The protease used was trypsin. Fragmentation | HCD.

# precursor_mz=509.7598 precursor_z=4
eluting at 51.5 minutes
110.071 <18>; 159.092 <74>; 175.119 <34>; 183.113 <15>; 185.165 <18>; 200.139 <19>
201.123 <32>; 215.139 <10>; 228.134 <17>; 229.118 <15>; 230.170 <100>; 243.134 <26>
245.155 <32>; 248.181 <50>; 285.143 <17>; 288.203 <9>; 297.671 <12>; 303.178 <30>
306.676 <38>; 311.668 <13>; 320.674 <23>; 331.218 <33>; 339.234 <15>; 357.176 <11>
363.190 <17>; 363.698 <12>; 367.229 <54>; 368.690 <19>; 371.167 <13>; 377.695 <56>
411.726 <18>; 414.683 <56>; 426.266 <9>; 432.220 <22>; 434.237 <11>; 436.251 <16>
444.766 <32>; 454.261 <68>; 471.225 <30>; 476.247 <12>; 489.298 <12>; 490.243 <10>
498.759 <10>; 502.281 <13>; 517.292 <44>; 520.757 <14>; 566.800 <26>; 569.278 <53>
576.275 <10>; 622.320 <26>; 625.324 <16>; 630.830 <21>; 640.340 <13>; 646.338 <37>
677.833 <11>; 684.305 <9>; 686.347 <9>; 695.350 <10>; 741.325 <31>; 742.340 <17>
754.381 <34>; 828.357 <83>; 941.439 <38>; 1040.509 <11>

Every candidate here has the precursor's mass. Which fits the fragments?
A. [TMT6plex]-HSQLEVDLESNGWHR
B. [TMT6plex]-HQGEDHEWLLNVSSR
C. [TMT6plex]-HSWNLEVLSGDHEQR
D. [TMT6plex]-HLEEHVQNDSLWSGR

Answer: C
Matching the b and y ions to the spectrum gives 3 for A, 2 for B, 22 for C and 2 for D.

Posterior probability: 99%
Ion assignments: H immonium = 110.071, W immonium = 159.092, y1 = 175.119, internal LS-H2O = 183.113, internal NL-CO = 200.139, internal LS = 201.123, internal LE-CO = 215.139, internal NL = 228.134, internal EV = 229.118, whole tag = 230.170, internal LE = 243.134, y4²⁺ = 285.143, y2 = 303.178, b3-H2O²⁺ = 311.668, b3²⁺ = 320.674, a1 = 339.234, internal NLE = 357.176, b1 = 367.229, b4-H2O²⁺ = 368.690, y6²⁺ = 371.167, b4²⁺ = 377.695, y7²⁺ = 414.683, a2 = 426.266, y3 = 432.220, b5²⁺ = 434.237, b2-H2O = 436.251, b2 = 454.261, y8²⁺ = 471.225, b6-NH3²⁺ = 490.243, b6²⁺ = 498.759, y9²⁺ = 520.757, y4 = 569.278, y10-H2O²⁺ = 576.275, b3 = 640.340, y5 = 684.305, y6 = 741.325, b4 = 754.381, y7 = 828.357, y8 = 941.439, y9 = 1040.509